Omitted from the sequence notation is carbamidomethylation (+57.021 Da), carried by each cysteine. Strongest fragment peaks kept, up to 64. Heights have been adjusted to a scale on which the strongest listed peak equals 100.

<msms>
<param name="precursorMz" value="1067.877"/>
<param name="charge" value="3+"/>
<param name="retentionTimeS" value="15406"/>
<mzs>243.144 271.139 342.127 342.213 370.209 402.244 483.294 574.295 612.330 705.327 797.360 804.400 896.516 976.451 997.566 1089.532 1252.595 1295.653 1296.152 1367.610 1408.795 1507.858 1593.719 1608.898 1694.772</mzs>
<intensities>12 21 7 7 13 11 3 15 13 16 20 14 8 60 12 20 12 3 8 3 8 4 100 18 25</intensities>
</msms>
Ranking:
1. GGGVVLEPIMKVEVVTPEDYLGDVMGDLNR (0.99)
Molecular formula: C140H229N35O46S2 | Theoretical neutral mass: 3200.6097 Da | Share of listed intensity explained: 96% | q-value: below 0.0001 | Protein match: Elongation factor G 1 (fusA, Q88QN8)
Peak labels:
243.144 a4
271.139 b4
342.127 int(PED)
342.213 a5
370.209 b5
402.244 y3
483.294 b6
574.295 y5
612.330 b7
705.327 y6
797.360 y14++
804.400 y7
976.451 y9
1089.532 y10
1252.595 y11
1295.653 y23++
1296.152 y23++ isotope
1367.610 y12
1408.795 b14
1507.858 b15
1593.719 y14
1608.898 b16
1694.772 y15

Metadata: Source organism: Pseudomonas putida KT2440. The sample: strain: PaW85 (KT2440 isogenic); material: whole cells; genotype: wild type; medium: M9 glucose + casamino acids; time: mid-log phase. The digest was prepared with trypsin. The data come from LTQ Orbitrap XL.